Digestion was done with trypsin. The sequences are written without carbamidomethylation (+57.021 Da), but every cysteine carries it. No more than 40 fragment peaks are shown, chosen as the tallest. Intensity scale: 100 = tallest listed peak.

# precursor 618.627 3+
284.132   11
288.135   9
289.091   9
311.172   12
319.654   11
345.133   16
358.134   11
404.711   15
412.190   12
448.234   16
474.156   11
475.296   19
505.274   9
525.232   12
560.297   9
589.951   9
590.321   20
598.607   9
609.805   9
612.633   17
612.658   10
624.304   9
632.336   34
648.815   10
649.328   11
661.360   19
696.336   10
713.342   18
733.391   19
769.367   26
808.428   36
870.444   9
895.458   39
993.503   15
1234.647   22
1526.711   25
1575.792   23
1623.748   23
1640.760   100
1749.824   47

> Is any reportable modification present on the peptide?
Nope.

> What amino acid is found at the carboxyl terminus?
Lysine (K).

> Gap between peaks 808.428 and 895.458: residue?
The separation is 87.030, consistent with serine (S) at residue mass 87.032.

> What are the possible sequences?
NVNTECQLSFADATRK 99%

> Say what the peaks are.
m/z 448.234: y8(2+)
m/z 475.296: y4
m/z 560.297: y10-NH3(2+)
m/z 590.321: y5
m/z 648.815: y11(2+)
m/z 661.360: y6
m/z 713.342: y12(2+)
m/z 808.428: y7
m/z 895.458: y8
m/z 1526.711: y13
m/z 1623.748: y14-NH3
m/z 1640.760: y14